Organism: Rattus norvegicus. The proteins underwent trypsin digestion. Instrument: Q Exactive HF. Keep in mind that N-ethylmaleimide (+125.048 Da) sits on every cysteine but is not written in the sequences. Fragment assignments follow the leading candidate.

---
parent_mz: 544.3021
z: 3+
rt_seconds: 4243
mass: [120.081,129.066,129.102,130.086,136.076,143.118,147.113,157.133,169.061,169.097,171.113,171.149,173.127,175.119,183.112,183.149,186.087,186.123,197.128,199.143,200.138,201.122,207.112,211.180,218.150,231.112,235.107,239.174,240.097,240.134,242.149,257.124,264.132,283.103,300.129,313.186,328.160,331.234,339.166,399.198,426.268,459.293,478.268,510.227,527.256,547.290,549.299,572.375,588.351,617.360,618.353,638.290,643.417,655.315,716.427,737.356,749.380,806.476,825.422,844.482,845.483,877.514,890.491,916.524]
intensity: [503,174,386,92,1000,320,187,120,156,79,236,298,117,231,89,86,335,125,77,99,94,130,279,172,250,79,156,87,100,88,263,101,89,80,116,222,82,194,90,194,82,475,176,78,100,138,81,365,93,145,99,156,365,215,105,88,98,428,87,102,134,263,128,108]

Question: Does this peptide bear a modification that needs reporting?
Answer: Nope.

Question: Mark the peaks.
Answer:
147.113	y1 +K
218.150	y2 +A
331.234	y3 +L
459.293	y5 +GA
572.375	y6 +I
643.417	y7 +A
806.476	y8 +Y
877.514	y9 +A
186.087	b2 +GQ
300.129	b3 +N
399.198	b4 +V
527.256	b5 +Q
655.315	b6 +Q
825.422	b8 +VA
129.102	y1-H2O
130.086	y1-NH3
200.138	y2-H2O
201.122	y2-NH3
169.061	b2-NH3
283.103	b3-NH3
510.227	b5-NH3
638.290	b6-NH3
737.356	b7-NH3
129.066	internal-GA
143.118	internal-VA-CO
171.113	internal-VA
207.112	internal-AY-CO
235.107	internal-AY
242.149	internal-AIG
257.124	internal-QQ
313.186	internal-AIGA
136.076	Y immonium

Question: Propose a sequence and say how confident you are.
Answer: GQNVQQVAYAIGALAK
Assignment confidence: 0.99

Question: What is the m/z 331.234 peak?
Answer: It is y3 at m/z 331.234: the last 3 residues (LAK), charge 1+.